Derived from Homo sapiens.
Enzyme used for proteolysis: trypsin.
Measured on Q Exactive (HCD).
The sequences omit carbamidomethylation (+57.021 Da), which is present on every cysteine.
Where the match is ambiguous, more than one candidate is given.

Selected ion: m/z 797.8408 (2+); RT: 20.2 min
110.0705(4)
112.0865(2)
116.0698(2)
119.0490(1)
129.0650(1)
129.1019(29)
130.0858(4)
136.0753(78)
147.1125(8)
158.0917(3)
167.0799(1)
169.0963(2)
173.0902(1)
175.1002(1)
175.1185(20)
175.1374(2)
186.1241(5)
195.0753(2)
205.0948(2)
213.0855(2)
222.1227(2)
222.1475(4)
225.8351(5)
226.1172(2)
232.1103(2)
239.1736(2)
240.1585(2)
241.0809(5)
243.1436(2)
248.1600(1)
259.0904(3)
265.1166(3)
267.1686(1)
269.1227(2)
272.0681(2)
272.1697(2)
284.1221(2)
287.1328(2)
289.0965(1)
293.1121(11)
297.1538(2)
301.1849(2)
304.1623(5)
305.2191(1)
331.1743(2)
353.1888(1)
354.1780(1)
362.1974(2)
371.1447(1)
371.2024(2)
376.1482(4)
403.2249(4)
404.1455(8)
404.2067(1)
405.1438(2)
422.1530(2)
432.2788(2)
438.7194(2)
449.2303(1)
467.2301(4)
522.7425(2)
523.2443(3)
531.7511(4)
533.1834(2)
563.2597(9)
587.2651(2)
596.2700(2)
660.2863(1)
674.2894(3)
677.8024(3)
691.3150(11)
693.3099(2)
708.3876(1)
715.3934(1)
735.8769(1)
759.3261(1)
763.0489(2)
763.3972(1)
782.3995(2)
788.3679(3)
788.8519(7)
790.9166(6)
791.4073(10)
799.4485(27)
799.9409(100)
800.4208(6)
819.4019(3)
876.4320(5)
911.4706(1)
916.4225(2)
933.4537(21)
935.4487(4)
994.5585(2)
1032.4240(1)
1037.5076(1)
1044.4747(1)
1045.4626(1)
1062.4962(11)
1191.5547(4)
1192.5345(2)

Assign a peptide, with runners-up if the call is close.
[Gln->pyro-Glu]-QEYEEGGKQCVER
Certainty: 0.99

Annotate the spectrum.
y1: 175.1185
y2: 304.1623
y3: 403.2249
y4: 563.2597
y5: 691.3150
y6: 819.4019
y7: 876.4320
y7^2+: 438.7194
y8: 933.4537
y8^2+: 467.2301
y9: 1062.4962
y9^2+: 531.7511
y10^2+: 596.2700
y11^2+: 677.8024
b2: 241.0809
b3: 404.1455
b4: 533.1834
b9: 1032.4240
y1-NH3: 158.0917
y2-NH3: 287.1328
y5-NH3: 674.2894
y8-NH3: 916.4225
y9-H2O: 1044.4747
y9-NH3: 1045.4626
y9-H2O^2+: 522.7425
y9-NH3^2+: 523.2443
y10-H2O^2+: 587.2651
a2: 213.0855
a3: 376.1482
internal GK: 186.1241
internal GGK: 243.1436
internal EE: 259.0904
internal EY-CO: 265.1166
internal QC: 289.0965
internal EY: 293.1121
internal GGKQ: 371.2024
internal EYE: 422.1530
R-NH3 immonium: 112.0865
Y immonium: 136.0753

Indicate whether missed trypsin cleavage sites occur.
1 left uncut: after K8.

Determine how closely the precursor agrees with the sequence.
Theoretical m/z 797.8437; mass error -3.7 ppm.

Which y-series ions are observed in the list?
y1, y2, y3, y4, y5, y6, y7, y8, y9, y10 and y11.